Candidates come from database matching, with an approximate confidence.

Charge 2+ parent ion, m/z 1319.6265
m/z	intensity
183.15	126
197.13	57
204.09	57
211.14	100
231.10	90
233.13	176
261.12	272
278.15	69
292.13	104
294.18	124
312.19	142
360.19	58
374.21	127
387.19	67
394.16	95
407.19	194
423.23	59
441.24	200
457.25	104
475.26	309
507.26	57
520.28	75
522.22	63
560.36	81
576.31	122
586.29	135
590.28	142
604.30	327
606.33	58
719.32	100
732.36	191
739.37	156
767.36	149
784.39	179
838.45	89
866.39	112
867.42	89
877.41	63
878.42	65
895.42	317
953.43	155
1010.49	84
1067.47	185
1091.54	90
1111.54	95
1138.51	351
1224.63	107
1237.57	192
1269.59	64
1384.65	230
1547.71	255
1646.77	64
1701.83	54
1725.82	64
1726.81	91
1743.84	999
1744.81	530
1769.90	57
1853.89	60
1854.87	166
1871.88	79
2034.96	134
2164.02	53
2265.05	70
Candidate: YPITEYQPVYFVANSFEDAQEK, 0.99
Modifications: none
Chemical formula: C123H172N26O39
Monoisotopic mass: 2637.2275 Da
Mass error: +4.1 ppm
Explained intensity: 79%
Cleavages seen: 17 of 21
Residues whose order the peaks leave open: Y1-P2, A19-K22
Labelled peaks:
183.15	126	internal PI-CO
197.13	57	internal PV
204.09	57	none
211.14	100	internal PI
231.10	90	internal TE
233.13	176	a2
261.12	272	b2
278.15	69	none
292.13	104	internal YQ
294.18	124	internal PIT-H2O
312.19	142	internal PIT
360.19	58	internal PVY
374.21	127	b3
387.19	67	y3-NH3
394.16	95	internal TEY
407.19	194	none
423.23	59	none
441.24	200	internal PITE
457.25	104	b4-H2O
475.26	309	b4
507.26	57	internal PVYF
520.28	75	none
522.22	63	none
560.36	81	none
576.31	122	a5
586.29	135	b5-H2O
590.28	142	y5
604.30	327	b5
606.33	58	internal PVYFV
719.32	100	y6
732.36	191	internal PITEYQ
739.37	156	a6
767.36	149	b6
784.39	179	none
838.45	89	none
866.39	112	y7
867.42	89	none
877.41	63	b7-H2O
878.42	65	b7-H2O iso1
895.42	317	b7
953.43	155	y8
1010.49	84	none
1067.47	185	y9
1091.54	90	b9
1111.54	95	none
1138.51	351	y10
1224.63	107	none
1237.57	192	y11
1269.59	64	none
1384.65	230	y12
1547.71	255	y13
1646.77	64	y14
1701.83	54	none
1725.82	64	y15-H2O
1726.81	91	y15-NH3
1743.84	999	y15
1744.81	530	none
1769.90	57	none
1853.89	60	y16-H2O
1854.87	166	y16-NH3
1871.88	79	y16
2034.96	134	y17
2164.02	53	b18
2265.05	70	y19

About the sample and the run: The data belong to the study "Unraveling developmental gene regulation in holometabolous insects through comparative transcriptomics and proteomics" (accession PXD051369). The sample analysed here came from Bombyx mori. Sample conditions: material: whole animal; time: pupa, day 3 post-pupation; stage: pupa. Protease: trypsin. Instrument: Orbitrap Exploris 480, HCD.